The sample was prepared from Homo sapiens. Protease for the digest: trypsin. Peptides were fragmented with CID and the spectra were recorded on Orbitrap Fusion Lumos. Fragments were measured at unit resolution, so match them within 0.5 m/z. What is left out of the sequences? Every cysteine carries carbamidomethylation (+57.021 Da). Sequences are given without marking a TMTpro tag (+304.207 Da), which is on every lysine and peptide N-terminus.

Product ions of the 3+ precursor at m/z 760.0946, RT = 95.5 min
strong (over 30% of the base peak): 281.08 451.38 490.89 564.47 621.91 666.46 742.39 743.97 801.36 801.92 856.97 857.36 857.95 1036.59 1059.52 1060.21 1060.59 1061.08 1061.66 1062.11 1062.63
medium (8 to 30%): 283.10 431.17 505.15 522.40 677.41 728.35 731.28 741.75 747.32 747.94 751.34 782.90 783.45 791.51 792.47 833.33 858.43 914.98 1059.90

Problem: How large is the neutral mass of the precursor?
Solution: 2277.262 Da, which is the difference m/z − 1.00728 multiplied by 3.

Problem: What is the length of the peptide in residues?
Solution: 11 amino acid residues.

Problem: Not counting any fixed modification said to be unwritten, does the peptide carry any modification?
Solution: No modification to report.

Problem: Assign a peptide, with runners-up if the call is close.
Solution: KQDFDEDDILK
Estimated probability: 99%
Could also be: none

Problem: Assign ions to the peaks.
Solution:
  283.10 y2++
  451.38 y1
  490.89 b3++
  564.47 y2
  621.91 b5++
  677.41 y3 or b6-H2O++
  743.97 b7++
  792.47 y4
  801.36 b8++
  857.95 b9++
  914.98 b10++
  1036.59 y6

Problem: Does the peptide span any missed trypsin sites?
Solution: 1: after K1.

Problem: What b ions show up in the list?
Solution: b3, b5, b7, b8, b9 and b10.

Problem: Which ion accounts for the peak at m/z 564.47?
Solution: m/z 564.47 = y2; the last 2 residues (LK), charge 1+.